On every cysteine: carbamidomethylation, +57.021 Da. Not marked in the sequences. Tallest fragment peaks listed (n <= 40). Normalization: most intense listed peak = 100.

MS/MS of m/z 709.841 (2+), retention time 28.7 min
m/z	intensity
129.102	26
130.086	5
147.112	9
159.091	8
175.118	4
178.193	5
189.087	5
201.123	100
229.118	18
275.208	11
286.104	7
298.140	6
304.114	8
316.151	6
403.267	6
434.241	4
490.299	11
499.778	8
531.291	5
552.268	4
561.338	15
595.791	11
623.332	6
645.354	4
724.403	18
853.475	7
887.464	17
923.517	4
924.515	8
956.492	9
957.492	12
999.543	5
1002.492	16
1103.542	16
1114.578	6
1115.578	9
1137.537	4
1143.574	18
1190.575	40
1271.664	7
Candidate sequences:
1) DISTN[+0.9840]YYASQKK	firm
Monoisotopic mass: 1417.6725 Da
Taxon: Homo sapiens
Order taken from the database: D1-I2
Ions assigned: y1 = 147.112; y2 = 275.208; y3 = 403.267; y4 = 490.299; y5 = 561.338; y6 = 724.403; y7 = 887.464; y8 = 1002.492; y9 = 1103.542; y9²⁺ = 552.268; y10 = 1190.575; y10²⁺ = 595.791; b2 = 229.118; b3 = 316.151; y1-H2O = 129.102; y1-NH3 = 130.086; b3-H2O = 298.140; a2 = 201.123; int ST = 189.087; int STN[+0.9840]-H2O = 286.104; int STN[+0.9840] = 304.114

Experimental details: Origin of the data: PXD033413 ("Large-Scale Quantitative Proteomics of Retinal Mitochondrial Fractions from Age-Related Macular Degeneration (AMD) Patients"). The specimen is from Homo sapiens. Recorded for this sample: material: retinal pigment epithelium, organelle-enriched fraction; clinical group: early AMD (Minnesota Grading System stage 2). Digest: trypsin. The peptides were measured on Orbitrap Fusion Lumos.